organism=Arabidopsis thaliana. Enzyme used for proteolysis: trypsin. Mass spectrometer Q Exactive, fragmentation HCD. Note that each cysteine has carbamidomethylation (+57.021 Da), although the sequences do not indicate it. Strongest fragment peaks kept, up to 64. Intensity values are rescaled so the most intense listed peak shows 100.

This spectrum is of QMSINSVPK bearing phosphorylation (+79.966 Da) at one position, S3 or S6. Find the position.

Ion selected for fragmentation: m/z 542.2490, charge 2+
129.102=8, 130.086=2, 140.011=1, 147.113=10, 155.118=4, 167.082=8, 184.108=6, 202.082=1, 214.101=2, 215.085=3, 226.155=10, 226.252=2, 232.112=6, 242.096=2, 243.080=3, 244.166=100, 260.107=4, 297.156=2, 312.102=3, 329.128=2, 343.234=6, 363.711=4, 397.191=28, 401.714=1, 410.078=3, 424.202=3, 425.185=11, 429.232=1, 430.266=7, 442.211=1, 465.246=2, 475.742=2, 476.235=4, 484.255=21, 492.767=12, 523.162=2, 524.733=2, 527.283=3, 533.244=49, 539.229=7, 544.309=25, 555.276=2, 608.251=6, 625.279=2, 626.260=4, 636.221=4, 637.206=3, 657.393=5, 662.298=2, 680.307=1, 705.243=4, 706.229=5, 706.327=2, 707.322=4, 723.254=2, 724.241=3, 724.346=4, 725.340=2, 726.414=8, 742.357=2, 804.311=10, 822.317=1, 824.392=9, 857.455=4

There is a fit between y4 at 430.266, y5 at 544.309 and y6 at 657.393 and S3, and none between y4 at 430.266, y5 at 544.309 and y6 at 657.393 and S6. S3 is the modified position, so the peptide reads QMS(ph)INSVPK.

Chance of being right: 99%
Identified fragments:
  129.102 y1-H2O
  130.086 y1-NH3
  147.113 y1
  202.082 int. NS
  226.155 y2-H2O
  232.112 a2
  242.096 b2-H2O
  243.080 b2-NH3
  244.166 y2
  260.107 b2
  329.128 b3-H3PO4
  343.234 y3
  363.711 y7-H3PO4++
  410.078 b3-NH3
  429.232 y8-H3PO4++
  430.266 y4
  442.211 b4-H3PO4
  523.162 b4-NH3
  527.283 y5-NH3
  533.244 parent-H2O++
  544.309 y5
  636.221 b5-H2O
  637.206 b5-NH3
  657.393 y6
  723.254 b6-H2O
  724.241 b6-NH3
  726.414 y7-H3PO4
  742.357 b7-H3PO4
  822.317 b7-H2O
  824.392 y7
  857.455 y8-H3PO4